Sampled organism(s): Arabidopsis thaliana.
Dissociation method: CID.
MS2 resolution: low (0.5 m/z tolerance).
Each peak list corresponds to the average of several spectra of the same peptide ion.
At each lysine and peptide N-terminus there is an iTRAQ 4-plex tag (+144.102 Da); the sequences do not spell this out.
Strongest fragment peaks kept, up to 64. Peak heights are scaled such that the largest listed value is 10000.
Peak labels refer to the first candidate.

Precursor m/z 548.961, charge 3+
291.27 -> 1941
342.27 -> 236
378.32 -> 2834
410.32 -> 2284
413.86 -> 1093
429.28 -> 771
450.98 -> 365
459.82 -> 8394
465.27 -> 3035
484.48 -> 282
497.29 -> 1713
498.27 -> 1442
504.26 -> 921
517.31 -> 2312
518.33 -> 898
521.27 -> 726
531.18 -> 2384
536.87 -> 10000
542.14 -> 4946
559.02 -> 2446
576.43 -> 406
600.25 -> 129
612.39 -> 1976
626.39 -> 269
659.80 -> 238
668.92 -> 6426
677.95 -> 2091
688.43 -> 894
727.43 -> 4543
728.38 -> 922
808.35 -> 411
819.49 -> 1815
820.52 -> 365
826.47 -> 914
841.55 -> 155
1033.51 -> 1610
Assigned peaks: y1 = 291.27 | b2-H2O = 342.27 | y2 = 378.32 | b7^2 = 410.32 | y6^2 = 413.86 | b8-H2O^2 = 450.98 | b8^2 = 459.82 | y3 = 465.27 | b9^2 = 517.31 | y4 = 612.39 | b12-H2O^2 = 668.92 | b12^2 = 677.95 | b6-H2O = 688.43 | y5 = 727.43 | y5 M+1 = 728.38 | b7 = 819.49 | b7 M+1 = 820.52 | y6 = 826.47 | b9 = 1033.51
Sequence: SQTSASLVDFSSK [firm]
PTMs: only the fixed ones; Chemical formula: C65[13C]6H117N17[15N]2O25; Monoisotopic mass: 1643.8610 Da; Matched intensity: 61%; Bond coverage: 6 of 12; Protein: Protein THYLAKOID FORMATION 1, chloroplastic (THF1, Q9SKT0); Position in protein: 164-176; Species: Arabidopsis thaliana; Order taken from the database: S1-L7